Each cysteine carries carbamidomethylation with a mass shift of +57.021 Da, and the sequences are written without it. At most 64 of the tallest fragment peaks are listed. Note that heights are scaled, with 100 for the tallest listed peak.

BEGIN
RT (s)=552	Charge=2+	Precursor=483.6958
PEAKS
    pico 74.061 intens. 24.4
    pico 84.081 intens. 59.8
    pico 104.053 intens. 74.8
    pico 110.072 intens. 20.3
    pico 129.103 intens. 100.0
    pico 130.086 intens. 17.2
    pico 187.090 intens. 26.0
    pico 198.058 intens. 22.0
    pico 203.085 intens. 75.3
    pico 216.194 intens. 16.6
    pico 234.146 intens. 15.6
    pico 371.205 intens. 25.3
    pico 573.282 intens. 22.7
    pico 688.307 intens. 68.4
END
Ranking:
1. M[Oxidation]MDAMHSK, probability 55%
2. MM[Oxidation]DAMHSK, probability 40%
These differ only in where the modification sits.
Source protein: Uncharacterized protein (A0A7M7TCF4) | Position in protein: 600-607 | Organism: Nasonia vitripennis | Neutral mass: 965.377 Da
Matched peaks (best match): 234.15 -> y2, 371.21 -> y3, 573.28 -> y5, 688.31 -> y6, 129.10 -> y1-H2O, 130.09 -> y1-NH3, 203.09 -> int AM, 84.08 -> imm(K-NH3), 104.05 -> imm(M), 110.07 -> imm(H)

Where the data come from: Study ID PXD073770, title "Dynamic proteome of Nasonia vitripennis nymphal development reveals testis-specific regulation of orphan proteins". Material from Nasonia vitripennis was analysed. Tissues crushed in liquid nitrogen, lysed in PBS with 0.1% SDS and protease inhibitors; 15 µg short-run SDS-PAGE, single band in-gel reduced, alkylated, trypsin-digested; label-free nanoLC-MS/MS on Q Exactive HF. Digestion protease: trypsin. Tandem mass spectra were obtained on Q Exactive HF.